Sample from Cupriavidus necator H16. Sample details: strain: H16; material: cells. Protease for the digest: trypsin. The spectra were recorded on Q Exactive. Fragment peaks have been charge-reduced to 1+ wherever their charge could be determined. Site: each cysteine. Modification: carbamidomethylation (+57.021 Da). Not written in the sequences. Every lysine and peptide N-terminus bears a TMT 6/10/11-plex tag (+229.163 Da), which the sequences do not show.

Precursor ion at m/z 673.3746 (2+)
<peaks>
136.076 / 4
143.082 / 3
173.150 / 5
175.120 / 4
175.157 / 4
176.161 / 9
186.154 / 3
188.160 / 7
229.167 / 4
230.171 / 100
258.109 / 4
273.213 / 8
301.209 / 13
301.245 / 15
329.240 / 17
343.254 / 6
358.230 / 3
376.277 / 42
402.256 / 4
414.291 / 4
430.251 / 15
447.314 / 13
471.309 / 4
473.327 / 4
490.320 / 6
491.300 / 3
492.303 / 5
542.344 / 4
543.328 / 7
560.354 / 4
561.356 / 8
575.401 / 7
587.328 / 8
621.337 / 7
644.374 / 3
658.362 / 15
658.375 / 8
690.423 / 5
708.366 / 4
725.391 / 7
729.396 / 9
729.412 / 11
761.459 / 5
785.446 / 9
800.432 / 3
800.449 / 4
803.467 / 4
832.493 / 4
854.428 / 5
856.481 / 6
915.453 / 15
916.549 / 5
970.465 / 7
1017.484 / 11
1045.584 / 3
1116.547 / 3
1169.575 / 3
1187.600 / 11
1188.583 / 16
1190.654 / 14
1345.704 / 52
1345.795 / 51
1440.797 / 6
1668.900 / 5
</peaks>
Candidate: VYESFDK (secure)
Formula: C57[13C]8H98N10[15N]2O18
Error: +1.1 ppm
Share of listed intensity explained: 19%
Backbone bonds with an ion: 6 of 6
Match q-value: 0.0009
Source protein: EF-hand domain-containing protein (H16_B1628, Q0K0R1)
Location: 80-86
Taxon: Cupriavidus necator
Neutral mass: 1344.735 Da
Fragment matches: immonium Y 136.076, a1+ 301.245, b1+ 329.240, y1+ 376.277, y2+ 491.300, b2+ 492.303, b3+ 621.337, b4+ 708.366, y4+ 725.391, y5+ 854.428, b6+ 970.465, y6+ 1017.484